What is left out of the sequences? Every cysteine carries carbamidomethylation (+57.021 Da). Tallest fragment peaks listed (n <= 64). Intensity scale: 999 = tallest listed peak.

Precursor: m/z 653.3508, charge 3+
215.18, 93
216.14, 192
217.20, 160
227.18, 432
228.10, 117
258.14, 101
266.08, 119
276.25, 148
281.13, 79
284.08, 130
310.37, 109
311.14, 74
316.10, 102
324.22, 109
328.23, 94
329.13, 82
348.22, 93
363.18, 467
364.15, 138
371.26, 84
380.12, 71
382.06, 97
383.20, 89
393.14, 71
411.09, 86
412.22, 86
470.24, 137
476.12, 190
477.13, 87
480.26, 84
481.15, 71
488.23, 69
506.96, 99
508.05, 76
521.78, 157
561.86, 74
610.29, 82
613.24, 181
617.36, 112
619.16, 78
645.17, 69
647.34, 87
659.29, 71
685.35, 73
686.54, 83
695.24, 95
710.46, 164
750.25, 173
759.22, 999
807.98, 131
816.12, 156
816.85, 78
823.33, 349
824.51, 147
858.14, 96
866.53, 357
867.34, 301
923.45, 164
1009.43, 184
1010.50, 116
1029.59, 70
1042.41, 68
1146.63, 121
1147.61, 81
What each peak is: y2+ +EK = 276.25 | y3+ +S = 363.18 | y4+ +I = 476.12 | y5+ +H = 613.24 | y7+ +PL = 823.33 | y9+ +GE = 1009.43 | y10+ +H = 1146.63 | y13++ +SVS = 710.46 | y14++ +P = 759.22 | y15++ +N = 816.12 | y16++ +T = 866.53 | y17++ +L = 923.45 | b2+ +IL = 227.18 | b3+ +T = 328.23 | b16+++ = 561.86 | y2-H2O+ = 258.14 | p-H2O+++ = 647.34 | y3+ M+1 = 364.15 | y7+ M+1 = 824.51 | y9+ M+1 = 1010.50 | y10+ M+1 = 1147.61
Possible identities:
* ILTNPSVSHGEPLHISEK (confidence 99%)
PTMs: none
Calculated monoisotopic mass: 1957.0269 Da
From protein: Polyketide synthase PksJ (pksJ, P40806)
Precursor neutral mass: 1957.031 Da

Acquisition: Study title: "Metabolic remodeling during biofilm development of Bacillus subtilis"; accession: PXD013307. In terms of species, the sample is from Bacillus subtilis subsp. subtilis NCIB 3610 = ATCC 6051 = DSM 10. Sample details: strain: NCIB 3610; material: pellicle biofilm cells; time: 32 h. The peptides result from digestion with trypsin. Peptides were fragmented with HCD. Fragment m/z values are accurate only to about 0.5.